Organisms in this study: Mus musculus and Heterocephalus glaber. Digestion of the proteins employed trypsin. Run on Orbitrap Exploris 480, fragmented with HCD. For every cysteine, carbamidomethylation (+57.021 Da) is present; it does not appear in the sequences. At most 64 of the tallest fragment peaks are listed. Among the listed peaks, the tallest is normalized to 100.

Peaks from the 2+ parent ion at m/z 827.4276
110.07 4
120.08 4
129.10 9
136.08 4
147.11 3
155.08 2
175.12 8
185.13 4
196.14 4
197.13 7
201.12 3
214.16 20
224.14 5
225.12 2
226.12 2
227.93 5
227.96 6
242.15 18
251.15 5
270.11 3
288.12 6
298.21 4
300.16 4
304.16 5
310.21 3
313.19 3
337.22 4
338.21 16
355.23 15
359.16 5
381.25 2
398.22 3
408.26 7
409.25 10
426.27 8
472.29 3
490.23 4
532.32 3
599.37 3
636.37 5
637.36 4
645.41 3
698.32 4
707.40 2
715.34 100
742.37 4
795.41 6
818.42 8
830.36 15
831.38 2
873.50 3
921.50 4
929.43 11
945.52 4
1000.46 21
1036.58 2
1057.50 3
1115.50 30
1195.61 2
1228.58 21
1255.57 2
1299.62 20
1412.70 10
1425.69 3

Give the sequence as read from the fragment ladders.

Neutral mass 1652.841 Da (precursor m/z 827.4276, 2+).

From a start of water plus a proton (19.018), the y ions read from the C-terminal end:
y1 175.12: +156.10 = R
y2 304.16: +129.04 = E
y 490.23: +186.07 = a gap that may be W, or A + D, or E + G (this step gives no order)
y 715.34: +225.11 = a gap that may be P + Q (this step gives no order)
y 830.36: +115.02 = D
y 929.43: +99.07 = V
y 1000.46: +71.03 = A
y 1115.50: +115.04 = D
y 1228.58: +113.08 = L/I
y 1299.62: +71.04 = A
y 1412.70: +113.08 = L/I
Spacing between the final y ion and MH+: 241.15 = a gap that may be L/I + Q (this step gives no order)

Beginning at a proton (1.007), read the b ions from the N-terminus:
b2 242.15: +241.14 = a gap that may be L/I + Q (this step gives no order)
b3 355.23: +113.08 = L/I
b4 426.27: +71.04 = A
b 1036.58: +610.31 = residues not identified by this step

b 1036.58 plus y 715.34 differs from the neutral mass plus two protons by 97.06 = P
b 1036.58 plus y 490.23 differs from the neutral mass plus two protons by 128.05 = Q

Result: <gap 241.14>LALDAVDPQ<gap 186.07>ER, incomplete where a mass is shown. Mass does not tell L from I, so L stands for either.

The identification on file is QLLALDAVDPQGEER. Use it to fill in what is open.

QL accounts for the 241.14 gap (calc. 241.143).
GE accounts for the 186.07 gap (calc. 186.064).
Whole peptide: calculated 1652.837 Da, measured 1652.841.

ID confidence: 0.99
Identified fragments: 175.12: y1 | 304.16: y2 | 490.23: y4 | 715.34: y6 | 830.36: y7 | 929.43: y8 | 1000.46: y9 | 1115.50: y10 | 1228.58: y11 | 1299.62: y12 | 1412.70: y13 | 242.15: b2 | 355.23: b3 | 426.27: b4 | 1036.58: b10 | 698.32: y6-NH3 | 224.14: b2-H2O | 225.12: b2-NH3 | 337.22: b3-H2O | 338.21: b3-NH3 | 408.26: b4-H2O | 409.25: b4-NH3 | 636.37: b6-H2O | 637.36: b6-NH3 | 707.40: b7-H2O | 921.50: b9-H2O | 214.16: a2 | 818.42: p-H2O++ | 185.13: int(LA) | 226.12: int(PQ) | 298.21: int(LLA) | 300.16: int(ALD)